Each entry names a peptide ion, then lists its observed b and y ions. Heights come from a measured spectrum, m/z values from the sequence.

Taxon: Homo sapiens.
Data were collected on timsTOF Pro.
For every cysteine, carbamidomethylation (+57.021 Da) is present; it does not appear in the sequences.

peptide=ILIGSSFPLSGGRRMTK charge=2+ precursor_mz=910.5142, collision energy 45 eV
340.259 100% <b3>, 535.302 68% <y4>, 691.403 68% <y5>, 1480.769 51% <y14>, 1593.853 28% <y15>

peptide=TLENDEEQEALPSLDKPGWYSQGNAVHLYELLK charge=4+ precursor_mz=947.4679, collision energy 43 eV
344.182 41% <b3>, 502.324 56% <y4>, 573.251 26% <b5>, 665.387 46% <y5>, 702.294 21% <b6>,
736.399 52% <y13(2+)>, 778.471 20% <y6>, 817.930 69% <y14(2+)>, 831.337 53% <b7>, 915.530 35% <y7>,
939.481 65% <y16(2+)>, 959.395 29% <b8>, 988.007 60% <y17(2+)>, 1014.598 21% <y8>, 1052.055 49% <y18(2+)>,
1085.635 20% <y9>, 1088.438 29% <b9>, 1109.568 37% <y19(2+)>, 1159.475 26% <b10>, 1256.700 34% <y11>,
1258.153 100% <y22(2+)>, 1314.695 48% <y23(2+)>, 1350.213 30% <y24(2+)>

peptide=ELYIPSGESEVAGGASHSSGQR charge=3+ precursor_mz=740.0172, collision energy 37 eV
406.197 31% <b3>, 519.281 32% <b4>, 534.263 19% <y5>, 616.334 27% <b5>, 665.311 39% <y14(2+)>,
671.322 18% <y6>, 729.832 23% <y15(2+)>, 758.343 21% <y16(2+)>, 758.354 29% <y7>, 801.859 47% <y17(2+)>,
829.391 22% <y8>, 842.894 28% <b17(2+)>, 850.385 100% <y18(2+)>, 886.410 24% <b18(2+)>, 886.413 3% <y9>,
906.927 28% <y19(2+)>, 943.434 17% <y10>, 976.462 16% <b9>, 988.459 26% <y20(2+)>, 1014.471 11% <y11>,
1105.505 19% <b10>, 1113.540 16% <y12>, 1242.582 3% <y13>

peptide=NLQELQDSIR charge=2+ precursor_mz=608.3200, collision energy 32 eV
356.193 52% <b3>, 375.235 100% <y3>, 485.235 66% <b4>, 598.320 50% <b5>, 618.321 47% <y5>,
731.405 63% <y6>, 860.447 98% <y7>, 988.506 40% <y8>

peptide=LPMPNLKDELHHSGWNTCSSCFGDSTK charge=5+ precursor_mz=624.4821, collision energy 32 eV
507.241 36% <y5>, 553.280 40% <b5>, 654.309 100% <y6>, 713.369 66% <b12(2+)>, 756.885 66% <b13(2+)>,
814.340 74% <y7>, 901.372 34% <y8>, 988.404 34% <y9>, 1148.435 38% <y10>, 1249.482 27% <y11>

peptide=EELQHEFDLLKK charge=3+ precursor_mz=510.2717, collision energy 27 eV
259.092 43% <b2>, 275.208 5% <y2>, 388.292 73% <y3>, 501.376 41% <y4>, 515.290 100% <y8(2+)>,
579.319 56% <y9(2+)>, 616.403 53% <y5>, 635.861 83% <y10(2+)>, 691.851 47% <b11(2+)>, 763.471 26% <y6>,
1028.432 46% <b8>, 1029.573 26% <y8>

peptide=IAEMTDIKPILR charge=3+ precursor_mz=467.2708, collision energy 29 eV
288.203 36% <y2>, 314.171 38% <b3>, 370.263 49% <y6(2+)>, 401.287 58% <y3>, 478.300 45% <y8(2+)>,
498.340 65% <y4>, 543.821 52% <y9(2+)>, 626.435 100% <y5>, 643.860 79% <y11(2+)>, 739.519 47% <y6>,
854.546 28% <y7>, 955.594 37% <y8>, 1086.634 12% <y9>

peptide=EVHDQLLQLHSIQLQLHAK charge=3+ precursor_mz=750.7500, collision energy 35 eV
355.209 28% <y3>, 366.177 100% <b3>, 468.293 68% <y4>, 481.204 33% <b4>, 482.248 51% <b8(2+)>,
587.838 84% <y10(2+)>, 596.352 34% <y5>, 607.320 54% <b10(2+)>, 609.263 51% <b5>, 644.380 5% <y11(2+)>,
650.836 99% <b11(2+)>, 707.378 56% <b12(2+)>, 708.410 32% <y12(2+)>, 709.436 78% <y6>, 722.347 66% <b6>,
764.952 40% <y13(2+)>, 821.494 40% <y14(2+)>, 835.431 31% <b7>, 837.494 76% <y7>, 885.523 54% <y15(2+)>,
891.979 55% <b15(2+)>, 943.036 51% <y16(2+)>, 948.521 43% <b16(2+)>, 950.578 46% <y8>, 963.489 30% <b8>,
1011.566 36% <y17(2+)>, 1037.610 17% <y9>, 1076.573 34% <b9>, 1174.669 62% <y10>